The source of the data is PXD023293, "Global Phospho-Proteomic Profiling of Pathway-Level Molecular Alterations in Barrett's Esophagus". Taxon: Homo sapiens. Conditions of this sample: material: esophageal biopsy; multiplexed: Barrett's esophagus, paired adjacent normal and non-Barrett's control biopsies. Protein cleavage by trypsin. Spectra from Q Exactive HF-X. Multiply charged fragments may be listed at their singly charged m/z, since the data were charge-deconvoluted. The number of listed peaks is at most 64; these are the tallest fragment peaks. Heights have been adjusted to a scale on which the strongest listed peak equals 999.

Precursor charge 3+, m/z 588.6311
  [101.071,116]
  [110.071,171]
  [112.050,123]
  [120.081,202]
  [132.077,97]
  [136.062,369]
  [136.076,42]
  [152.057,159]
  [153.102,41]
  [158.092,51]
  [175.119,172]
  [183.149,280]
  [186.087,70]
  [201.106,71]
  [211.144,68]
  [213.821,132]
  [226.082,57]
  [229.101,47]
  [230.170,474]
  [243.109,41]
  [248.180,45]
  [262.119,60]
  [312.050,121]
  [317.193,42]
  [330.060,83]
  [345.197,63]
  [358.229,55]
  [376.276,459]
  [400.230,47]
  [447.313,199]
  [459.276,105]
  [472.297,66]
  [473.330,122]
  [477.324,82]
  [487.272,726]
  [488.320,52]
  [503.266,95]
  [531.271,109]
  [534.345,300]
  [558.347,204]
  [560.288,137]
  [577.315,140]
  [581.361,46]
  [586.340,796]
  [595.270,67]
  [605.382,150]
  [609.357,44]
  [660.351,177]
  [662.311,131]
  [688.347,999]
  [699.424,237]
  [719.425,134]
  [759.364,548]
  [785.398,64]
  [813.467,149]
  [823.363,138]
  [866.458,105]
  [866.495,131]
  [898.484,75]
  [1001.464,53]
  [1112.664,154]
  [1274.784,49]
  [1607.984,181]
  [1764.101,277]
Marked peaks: 175.119 y1 +R; 317.193 y3 +AA; 595.270 y5 +MM(ox); 823.363 y7 +PM; 358.229 b2 +(tmt)-AG; 487.272 b3 +E; 586.340 b4 +V; 699.424 b5 +I; 813.467 b6 +N; 158.092 y1-NH3; 400.230 y4-CH4SO; 531.271 y5-CH4SO; 662.311 y6-CH4SO; 759.364 y7-CH4SO; 1001.464 y9-CH4SO; 459.276 a3; 558.347 a4; 101.071 immonium Q; 230.170 whole tag
Interpretation: (tmt)-AGEVINQPMMM(ox)AAR
Assignment confidence: low, 55%
Other contenders: (tmt)-AGEVINQPMM(ox)MAAR, low, 45%
Protein match: Vinculin (VCL, P18206); Residues: 890-903; Precursor neutral mass: 1762.871 Da